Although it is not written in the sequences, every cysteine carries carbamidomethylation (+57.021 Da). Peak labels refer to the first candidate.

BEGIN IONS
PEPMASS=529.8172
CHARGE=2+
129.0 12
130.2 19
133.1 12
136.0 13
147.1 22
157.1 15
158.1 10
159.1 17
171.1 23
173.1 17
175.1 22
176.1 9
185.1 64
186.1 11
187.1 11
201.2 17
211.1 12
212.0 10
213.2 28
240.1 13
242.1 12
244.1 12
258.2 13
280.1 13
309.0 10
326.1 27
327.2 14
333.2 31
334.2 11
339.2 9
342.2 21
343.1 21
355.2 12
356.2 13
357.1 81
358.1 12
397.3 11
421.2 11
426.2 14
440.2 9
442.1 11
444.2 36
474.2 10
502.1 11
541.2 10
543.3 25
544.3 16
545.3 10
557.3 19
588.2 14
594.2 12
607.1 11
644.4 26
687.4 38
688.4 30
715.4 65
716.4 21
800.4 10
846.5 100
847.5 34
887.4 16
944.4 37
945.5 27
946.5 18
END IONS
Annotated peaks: 147.1 y1, 357.1 y3, 444.2 y4, 557.3 y5, 644.4 y6, 715.4 y7, 846.5 y8, 945.5 y9, 213.2 b2, 129.0 y1-H2O, 242.1 y2-H2O, 339.2 y3-H2O, 426.2 y4-H2O, 326.1 b3-H2O, 185.1 a2, 358.1 y3+i, 716.4 y7+i, 847.5 y8+i, 946.5 y9+i
Peptide: LVMASLSPLK (confidence 99%)
Mods: none
Molecular formula: C48H87N11O13S
Precursor error: -0.7 ppm
Share of listed intensity explained: 47%
Order taken from the database: P8-L9

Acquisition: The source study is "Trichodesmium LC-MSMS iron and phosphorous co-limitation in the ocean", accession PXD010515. The sample was sourced from Trichodesmium erythraeum IMS101. The sample: strain: IMS101. Cleavage enzyme: trypsin. Mass spectrometer used: Orbitrap Fusion. MS2 resolution: low (0.5 m/z tolerance).